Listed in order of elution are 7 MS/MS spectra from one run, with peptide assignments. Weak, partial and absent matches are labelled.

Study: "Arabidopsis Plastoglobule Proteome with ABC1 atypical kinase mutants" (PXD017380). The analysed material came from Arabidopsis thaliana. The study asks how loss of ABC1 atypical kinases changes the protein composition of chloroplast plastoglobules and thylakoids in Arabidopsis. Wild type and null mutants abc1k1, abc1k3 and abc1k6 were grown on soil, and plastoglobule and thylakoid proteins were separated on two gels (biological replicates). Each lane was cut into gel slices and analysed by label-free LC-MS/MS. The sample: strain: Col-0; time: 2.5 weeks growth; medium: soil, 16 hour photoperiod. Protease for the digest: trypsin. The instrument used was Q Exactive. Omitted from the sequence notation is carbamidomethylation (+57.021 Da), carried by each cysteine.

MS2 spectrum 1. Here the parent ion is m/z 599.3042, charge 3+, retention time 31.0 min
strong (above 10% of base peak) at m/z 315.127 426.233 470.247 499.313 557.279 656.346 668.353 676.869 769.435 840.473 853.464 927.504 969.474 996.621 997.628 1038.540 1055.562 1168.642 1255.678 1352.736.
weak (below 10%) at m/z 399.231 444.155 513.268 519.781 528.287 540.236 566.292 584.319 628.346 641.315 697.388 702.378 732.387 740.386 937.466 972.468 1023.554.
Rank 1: AENEPSIQSALVSASHR
Assignment confidence: 99%
Modifications: none
Molecular formula: C74H122N24O28
Calculated monoisotopic mass: 1794.8860 Da
Observed mass: 1794.891 Da
Matched peaks:
- y13²⁺, 676.869
- y9, 927.504
- y10, 1055.562
- y5, 557.279
- y6, 656.346
- y7, 769.435
- y8, 840.473
- y13, 1352.736
- y12, 1255.678
- internal PSIQ, 426.233
- b3, 315.127
- y4, 470.247
- y11, 1168.642
- y10-NH3, 1038.540
- y13-NH3²⁺, 668.353
- y12²⁺, 628.346
- y10²⁺, 528.287
- y14-H2O²⁺, 732.387
- internal PSIQS, 513.268

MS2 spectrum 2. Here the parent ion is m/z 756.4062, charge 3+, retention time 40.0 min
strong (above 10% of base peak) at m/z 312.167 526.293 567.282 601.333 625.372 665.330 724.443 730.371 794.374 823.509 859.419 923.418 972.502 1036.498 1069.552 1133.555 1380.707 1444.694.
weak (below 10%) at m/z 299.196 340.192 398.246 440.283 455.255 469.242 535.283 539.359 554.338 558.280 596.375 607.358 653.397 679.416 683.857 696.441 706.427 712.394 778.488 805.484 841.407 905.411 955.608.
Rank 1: AVGVQGLVVPDVPLEETEM(+15.99)LR
Assignment confidence: 90%
Modifications: oxidation on M19
Molecular formula: C99H167N25O33S
Calculated monoisotopic mass: 2266.1879 Da
Observed mass: 2266.197 Da
Matched peaks:
- y9, 1133.555
- y9-CH4SO, 1069.552
- y7, 923.418
- y9²⁺, 567.282
- y8, 1036.498
- y7-CH4SO, 859.419
- b8, 724.443
- y12, 1444.694
- b9, 823.509
- y6, 794.374
- y8-CH4SO, 972.502
- b7, 625.372
- y5, 665.330
- y6-CH4SO, 730.371
- y12-CH4SO, 1380.707
- y5-CH4SO, 601.333
- y9-CH4SO²⁺, 535.283
- y9-H2O²⁺, 558.280
- y7-H2O, 905.411
- b8-H2O, 706.427
- a8, 696.441
- b5, 455.255
- b9-H2O, 805.484
- b7-H2O, 607.358

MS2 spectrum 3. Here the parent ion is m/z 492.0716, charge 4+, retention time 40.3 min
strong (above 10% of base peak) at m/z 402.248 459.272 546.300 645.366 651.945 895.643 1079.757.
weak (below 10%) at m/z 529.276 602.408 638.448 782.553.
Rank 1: QIALLKLKLLSVVSGLNR
Assignment confidence: 60%
Observed mass: 1964.257 Da
Matched peaks:
- y5, 546.300
- y4, 459.272
- b12-H2O²⁺, 651.945
- y6, 645.366
- y3, 402.248
- b11-H2O²⁺, 602.408
- y5-NH3, 529.276

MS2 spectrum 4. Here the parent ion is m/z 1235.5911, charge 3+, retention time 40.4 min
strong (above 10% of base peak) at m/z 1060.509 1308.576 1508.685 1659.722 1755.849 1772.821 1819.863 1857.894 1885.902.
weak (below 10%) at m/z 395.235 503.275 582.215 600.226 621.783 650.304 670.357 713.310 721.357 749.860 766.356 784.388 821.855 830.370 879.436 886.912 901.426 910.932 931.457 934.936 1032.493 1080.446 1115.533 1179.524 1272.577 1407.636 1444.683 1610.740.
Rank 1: LRDEGVNFEPDNGSELLPLTTVEVDDEAM(+15.99)ELNK
Assignment confidence: 90%
Modifications: oxidation on M29
Molecular formula: C157H250N40O61S
Calculated monoisotopic mass: 3703.7411 Da
Observed mass: 3703.751 Da
Matched peaks:
- b17, 1885.902
- y16, 1819.863
- b9, 1060.509
- y11, 1308.576
- a17, 1857.894
- b16, 1772.821
- y13, 1508.685
- b15, 1659.722
- y9, 1080.446
- y12, 1407.636
- b15-NH3²⁺, 821.855
- b15²⁺, 830.370
- y13-CH4SO, 1444.683
- b16²⁺, 886.912
- b13-H2O²⁺, 713.310
- b7, 784.388
- y10, 1179.524
- b8, 931.457
- b11, 1272.577
- b6, 670.357
- b17-NH3²⁺, 934.936
- y16-H2O²⁺, 901.426
- y6, 721.357
- internal PDNGSE, 600.226
- y4, 503.275

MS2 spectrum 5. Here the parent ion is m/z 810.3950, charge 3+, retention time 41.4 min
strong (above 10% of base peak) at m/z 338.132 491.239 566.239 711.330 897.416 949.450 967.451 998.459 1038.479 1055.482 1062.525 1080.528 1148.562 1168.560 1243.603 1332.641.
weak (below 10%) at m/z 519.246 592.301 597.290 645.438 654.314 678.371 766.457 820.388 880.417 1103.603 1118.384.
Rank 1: EPELDKWSLYLGTWGYNTEK
Assignment confidence: 90%
Modifications: none
Molecular formula: C113H161N25O35
Calculated monoisotopic mass: 2428.1587 Da
Species: Arabidopsis thaliana
Observed mass: 2428.163 Da
Matched peaks:
- y9, 1055.482
- y6, 711.330
- y7, 897.416
- y10, 1168.560
- b8-H2O, 967.451
- y8, 998.459
- b9-H2O, 1080.528
- b10-H2O, 1243.603
- b5-H2O, 566.239
- y4, 491.239
- b3-H2O, 338.132
- y9-H2O²⁺, 519.246
- b7-H2O, 880.417
- y5, 654.314

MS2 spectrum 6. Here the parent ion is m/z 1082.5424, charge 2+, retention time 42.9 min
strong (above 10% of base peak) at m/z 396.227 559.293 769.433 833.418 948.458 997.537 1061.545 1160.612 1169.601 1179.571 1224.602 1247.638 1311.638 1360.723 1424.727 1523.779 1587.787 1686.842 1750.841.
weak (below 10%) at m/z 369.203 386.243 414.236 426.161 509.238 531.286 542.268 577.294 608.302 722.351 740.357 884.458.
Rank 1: SVGGLYYLSYLDNNM(+15.99)LLGR
Assignment confidence: 90%
Modifications: oxidation on M15
Molecular formula: C97H150N24O30S
Calculated monoisotopic mass: 2163.0670 Da
Observed mass: 2163.070 Da
Matched peaks:
- y11, 1311.638
- y11-CH4SO, 1247.638
- y13, 1587.787
- y14-CH4SO, 1686.842
- y12-CH4SO, 1360.723
- y13-CH4SO, 1523.779
- y12, 1424.727
- y10, 1224.602
- y14, 1750.841
- y10-CH4SO, 1160.612
- y9, 1061.545
- y9-CH4SO, 997.537
- y8, 948.458
- b5-H2O, 396.227
- y7, 833.418
- y7-CH4SO, 769.433
- b6-H2O, 559.293
- y8-CH4SO, 884.458
- b7, 740.357
- a5, 386.243
- b7-H2O, 722.351
- b5, 414.236
- b6, 577.294

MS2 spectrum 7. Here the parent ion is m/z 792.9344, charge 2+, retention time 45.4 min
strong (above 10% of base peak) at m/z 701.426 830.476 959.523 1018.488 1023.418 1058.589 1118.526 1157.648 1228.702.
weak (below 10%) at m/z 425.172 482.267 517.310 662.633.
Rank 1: GIGEAVVEELATLGAR
Assignment confidence: 90%
Modifications: none
Molecular formula: C68H117N19O24
Calculated monoisotopic mass: 1583.8519 Da
Observed mass: 1583.854 Da
Matched peaks:
- y10, 1058.589
- y9, 959.523
- y8, 830.476
- y11, 1157.648
- y12, 1228.702
- y7, 701.426
- y5, 517.310